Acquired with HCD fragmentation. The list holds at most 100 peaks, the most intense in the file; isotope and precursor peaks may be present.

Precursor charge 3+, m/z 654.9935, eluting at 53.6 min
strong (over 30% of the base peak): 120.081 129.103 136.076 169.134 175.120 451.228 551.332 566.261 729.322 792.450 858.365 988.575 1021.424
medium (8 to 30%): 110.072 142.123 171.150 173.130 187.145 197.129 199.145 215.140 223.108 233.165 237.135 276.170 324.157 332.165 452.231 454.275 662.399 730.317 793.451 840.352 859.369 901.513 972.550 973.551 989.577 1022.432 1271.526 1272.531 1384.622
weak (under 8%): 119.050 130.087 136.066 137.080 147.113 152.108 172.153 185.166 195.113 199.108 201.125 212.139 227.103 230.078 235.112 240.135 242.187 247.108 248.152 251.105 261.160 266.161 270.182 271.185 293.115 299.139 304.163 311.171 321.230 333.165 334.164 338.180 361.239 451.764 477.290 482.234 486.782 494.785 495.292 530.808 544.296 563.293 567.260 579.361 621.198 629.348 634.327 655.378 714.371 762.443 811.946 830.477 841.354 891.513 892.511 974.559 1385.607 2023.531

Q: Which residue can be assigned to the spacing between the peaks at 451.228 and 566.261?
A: gap=115.033; residue=aspartate (D); residue mass=115.027

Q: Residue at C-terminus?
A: It is arginine (R).

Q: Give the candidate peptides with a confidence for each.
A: LTVHKLSYYEYDFER - 0.99

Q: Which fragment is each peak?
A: 110.072 H immonium, 120.081 F immonium, 136.076 Y immonium, 137.080 Y immonium iso1, 173.130 internal-TV-CO, 175.120 y1+, 187.145 a2+, 197.129 b2-H2O+, 201.125 internal-TV, 215.140 b2+, 223.108 internal-SY-CO, 237.135 internal-VH, 242.187 internal-KL, 251.105 internal-SY, 266.161 internal-HK, 293.115 internal-YE, 304.163 y2+, 451.228 y3+, 452.231 y3+ iso1, 544.296 b9-H2O++, 566.261 y4+, 567.260 y4+ iso1, 579.361 b5+, 729.322 y5+, 762.443 b7-NH3+, 840.352 y6-H2O+, 841.354 y6-H2O+ iso1, 858.365 y6+, 859.369 y6+ iso1, 1021.424 y7+, 1022.432 y7+ iso1, 1271.526 y9+, 1272.531 y9+ iso1, 1384.622 y10+

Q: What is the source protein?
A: Tyrosine-protein kinase BTK (BTK, Q06187), residues 32 to 46.